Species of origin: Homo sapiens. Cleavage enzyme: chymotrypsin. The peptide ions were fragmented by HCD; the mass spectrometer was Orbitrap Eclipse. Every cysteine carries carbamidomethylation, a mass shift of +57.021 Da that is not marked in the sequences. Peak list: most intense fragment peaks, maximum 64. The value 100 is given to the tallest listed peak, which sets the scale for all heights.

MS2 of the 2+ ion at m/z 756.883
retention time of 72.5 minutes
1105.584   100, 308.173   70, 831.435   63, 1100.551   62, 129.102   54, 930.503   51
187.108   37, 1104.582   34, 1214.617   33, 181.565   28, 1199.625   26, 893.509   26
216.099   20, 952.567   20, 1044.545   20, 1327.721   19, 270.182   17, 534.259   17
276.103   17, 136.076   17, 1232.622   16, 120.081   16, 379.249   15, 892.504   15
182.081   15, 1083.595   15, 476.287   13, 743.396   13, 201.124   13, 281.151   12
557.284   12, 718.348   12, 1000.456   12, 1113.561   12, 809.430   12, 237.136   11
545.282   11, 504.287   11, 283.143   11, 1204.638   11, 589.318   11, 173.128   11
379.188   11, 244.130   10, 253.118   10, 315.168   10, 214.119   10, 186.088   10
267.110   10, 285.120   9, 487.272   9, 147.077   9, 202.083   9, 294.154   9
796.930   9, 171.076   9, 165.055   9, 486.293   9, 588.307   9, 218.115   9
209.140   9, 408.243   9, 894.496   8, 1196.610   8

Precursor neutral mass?
1511.751 Da, the result of (m/z minus 1.00728) times 2.

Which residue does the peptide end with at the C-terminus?
Tyrosine, written Y.

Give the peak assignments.
120.081 (imm(F)), 136.076 (imm(Y)), 182.081 (y1), 281.151 (y2), 534.259 (b4), 557.284 (b10-H2O^2+), 718.348 (b6), 831.435 (b7), 930.503 (b8), 1044.545 (b9), 1113.561 (b10-H2O), 1204.638 (a11), 1214.617 (b11-H2O), 1232.622 (b11)

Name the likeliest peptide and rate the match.
KEFEPSLVNSTVY
ID confidence: 99%
Alternatives: none close

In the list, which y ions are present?
y1 and y2.